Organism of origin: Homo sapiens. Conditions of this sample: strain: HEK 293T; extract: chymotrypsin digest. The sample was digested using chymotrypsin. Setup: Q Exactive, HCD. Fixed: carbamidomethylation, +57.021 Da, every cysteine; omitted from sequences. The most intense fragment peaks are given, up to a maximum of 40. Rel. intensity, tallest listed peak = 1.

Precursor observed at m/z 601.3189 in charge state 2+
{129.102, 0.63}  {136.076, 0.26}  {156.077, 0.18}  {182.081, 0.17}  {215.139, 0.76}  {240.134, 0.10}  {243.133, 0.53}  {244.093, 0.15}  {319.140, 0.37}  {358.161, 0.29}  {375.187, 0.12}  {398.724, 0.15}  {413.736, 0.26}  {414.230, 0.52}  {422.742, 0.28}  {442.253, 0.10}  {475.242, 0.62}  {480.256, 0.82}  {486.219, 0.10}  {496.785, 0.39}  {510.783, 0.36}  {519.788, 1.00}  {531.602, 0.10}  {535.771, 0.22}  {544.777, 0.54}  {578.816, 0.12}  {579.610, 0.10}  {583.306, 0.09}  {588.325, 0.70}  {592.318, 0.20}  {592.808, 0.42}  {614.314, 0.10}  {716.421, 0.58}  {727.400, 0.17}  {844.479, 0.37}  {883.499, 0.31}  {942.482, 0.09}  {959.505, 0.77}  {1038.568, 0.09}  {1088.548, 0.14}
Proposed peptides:
1. LEDQKIRHY: 99%
Elemental formula: C53H84N16O16; Mass error: -1.6 ppm; Intensity explained: 75%; Bond coverage: 8 of 8; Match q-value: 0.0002; Source protein: RNA transcription, translation and transport factor protein (RTRAF, Q9Y224); Residues: 32-40; Protein's organism: Homo sapiens
Fragment matches:
immonium Y	136.076
y1	182.081
a2	215.139
b2	243.133
internal DQ	244.093
y2	319.140
b3	358.161
y6-NH3(2+)	414.230
y6(2+)	422.742
b7(2+)	442.253
y3	475.242
y7(2+)	480.256
b4	486.219
b8(2+)	510.783
y8-H2O(2+)	535.771
y8(2+)	544.777
y4	588.325
precursor-H2O(2+)	592.318
precursor-NH3(2+)	592.808
b5	614.314
y5	716.421
b6	727.400
y6	844.479
b7	883.499
y7-NH3	942.482
y7	959.505
y8	1088.548